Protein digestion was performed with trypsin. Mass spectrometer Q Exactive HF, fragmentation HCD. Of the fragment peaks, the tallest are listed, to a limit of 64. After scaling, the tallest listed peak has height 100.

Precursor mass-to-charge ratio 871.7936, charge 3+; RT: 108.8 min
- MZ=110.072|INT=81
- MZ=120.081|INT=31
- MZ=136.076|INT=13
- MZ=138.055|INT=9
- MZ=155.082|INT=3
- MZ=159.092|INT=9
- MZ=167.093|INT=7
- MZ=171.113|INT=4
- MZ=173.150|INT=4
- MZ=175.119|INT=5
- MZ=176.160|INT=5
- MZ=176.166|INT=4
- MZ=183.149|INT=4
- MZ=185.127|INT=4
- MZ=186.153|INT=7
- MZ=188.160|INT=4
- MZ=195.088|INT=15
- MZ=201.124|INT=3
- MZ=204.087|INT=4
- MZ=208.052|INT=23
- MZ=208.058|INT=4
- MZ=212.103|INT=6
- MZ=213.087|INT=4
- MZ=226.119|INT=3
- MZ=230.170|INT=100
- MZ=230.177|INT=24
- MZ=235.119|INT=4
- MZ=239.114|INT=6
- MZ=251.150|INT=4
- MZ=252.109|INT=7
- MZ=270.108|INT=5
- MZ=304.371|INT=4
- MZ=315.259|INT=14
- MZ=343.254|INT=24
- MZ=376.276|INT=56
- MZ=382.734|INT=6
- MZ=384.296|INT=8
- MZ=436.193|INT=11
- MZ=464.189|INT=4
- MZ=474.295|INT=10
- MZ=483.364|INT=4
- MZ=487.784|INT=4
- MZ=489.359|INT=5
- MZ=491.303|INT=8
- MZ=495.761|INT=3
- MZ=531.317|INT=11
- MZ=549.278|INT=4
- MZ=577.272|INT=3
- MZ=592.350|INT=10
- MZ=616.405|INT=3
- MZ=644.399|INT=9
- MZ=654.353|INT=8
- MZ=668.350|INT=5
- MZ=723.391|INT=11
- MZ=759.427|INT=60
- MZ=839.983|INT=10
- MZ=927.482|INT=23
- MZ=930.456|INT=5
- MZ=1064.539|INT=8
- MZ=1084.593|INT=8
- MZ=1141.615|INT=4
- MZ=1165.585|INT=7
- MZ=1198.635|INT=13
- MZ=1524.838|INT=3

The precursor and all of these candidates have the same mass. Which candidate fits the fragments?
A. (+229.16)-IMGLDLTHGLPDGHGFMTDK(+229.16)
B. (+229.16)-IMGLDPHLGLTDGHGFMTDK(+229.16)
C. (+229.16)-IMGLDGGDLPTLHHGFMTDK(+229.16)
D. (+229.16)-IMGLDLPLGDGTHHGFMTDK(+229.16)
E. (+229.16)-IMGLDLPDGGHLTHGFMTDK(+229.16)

(+229.16)-IMGLDLPDGGHLTHGFMTDK(+229.16), labeled E. b and y ions matched in the spectrum: 11 for A, 11 for B, 12 for C, 11 for D and 16 for E.

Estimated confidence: high, 99%
Ion assignments: 376.276 = y1 +K(+229.16); 491.303 = y2 +D; 592.350 = y3 +T; 723.391 = y4 +M; 927.482 = y6 +GF; 1064.539 = y7 +H; 1165.585 = y8 +T; 343.254 = b1 +(+229.16)-I; 474.295 = b2 +M; 531.317 = b3 +G; 644.399 = b4 +L; 759.427 = b5 +D; 1084.593 = b8 +LPD; 1141.615 = b9 +G; 1198.635 = b10 +G; 668.350 = b11^2+ +H; 315.259 = a1; 616.405 = a4; 167.093 = int(GH-28); 171.113 = int(GL); 195.088 = int(GH); 213.087 = int(PD); 239.114 = int(TH); 251.150 = int(HL); 252.109 = int(GGH); 270.108 = int(PDG); 464.189 = int(PDGGH); 577.272 = int(PDGGHL); 110.072 = imm. H; 120.081 = imm. F; 230.170 = cleaved tag